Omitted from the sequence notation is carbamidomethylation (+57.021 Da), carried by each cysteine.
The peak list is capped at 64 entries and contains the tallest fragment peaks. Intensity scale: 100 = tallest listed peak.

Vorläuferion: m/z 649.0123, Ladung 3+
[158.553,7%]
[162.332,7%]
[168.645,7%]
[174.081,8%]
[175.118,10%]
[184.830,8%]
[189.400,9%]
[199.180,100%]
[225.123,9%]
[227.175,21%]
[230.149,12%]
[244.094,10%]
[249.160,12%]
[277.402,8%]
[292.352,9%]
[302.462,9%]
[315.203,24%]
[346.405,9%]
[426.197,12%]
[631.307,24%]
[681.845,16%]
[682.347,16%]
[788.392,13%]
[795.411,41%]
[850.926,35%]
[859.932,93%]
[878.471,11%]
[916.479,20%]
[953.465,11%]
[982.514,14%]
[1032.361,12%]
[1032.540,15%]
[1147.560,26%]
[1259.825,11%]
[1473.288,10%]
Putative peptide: IIEGGLSKDSSKVYSYAK
Conf.: fairly high, 90%
Modified residues: none | Precursor mass error: -2.7 ppm | Share of listed intensity explained: 69% | Bond coverage: 7 of 17 | Measured neutral mass: 1944.015 Da | Order not shown by the fragments: G4-L6, S7-K8, S10-V13, Y14-K18
Annotation:
199.180	a2
859.932	y16(2+)
795.411	y15(2+)
850.926	y16-H2O(2+)
1147.560	y10
315.203	int(SKV)
631.307	y5
227.175	b2
916.479	y17(2+)
682.347	y12(2+) iso1
681.845	y12(2+)
1032.540	y9
982.514	b10-H2O
244.094	int(EGG)

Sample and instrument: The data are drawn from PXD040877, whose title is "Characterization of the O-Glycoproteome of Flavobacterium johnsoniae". The sample comes from Flavobacterium johnsoniae UW101. Experimental condition: strain: UW101; extract: SDS-PAGE gel bands, trypsin digest. For digestion, trypsin was used. Instrument = Orbitrap Fusion Lumos.